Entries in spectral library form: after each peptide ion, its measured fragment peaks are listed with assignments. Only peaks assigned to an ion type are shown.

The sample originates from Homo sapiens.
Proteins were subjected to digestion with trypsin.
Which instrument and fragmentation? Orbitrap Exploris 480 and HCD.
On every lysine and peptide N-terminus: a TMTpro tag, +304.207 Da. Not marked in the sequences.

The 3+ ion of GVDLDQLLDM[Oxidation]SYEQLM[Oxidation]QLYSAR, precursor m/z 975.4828
576.330;999(b3) 932.502;837(b6) 333.188;601(y3) 804.441;519(b5) 689.415;450(b4) 496.252;374(y4) 1045.587;303(b7) 461.305;303(b2) 737.394;270(y6) 136.076;255(immonium Y)
175.119;254(y1) 1190.620;226(y10-64) 244.093;217(int(DQ)) 1061.577;186(y9-64) 820.432;180(y7-64) 904.505;171(a6) 609.337;167(y5) 246.156;158(y2) 263.070;153(int(DM[Oxidation])) 1158.675;148(b8)
362.235;137(b1) 242.150;130(int(QL)) 1353.682;114(y11-64) 229.118;111(int(DL)) 316.162;95(y3-17)
Probability correct: 99%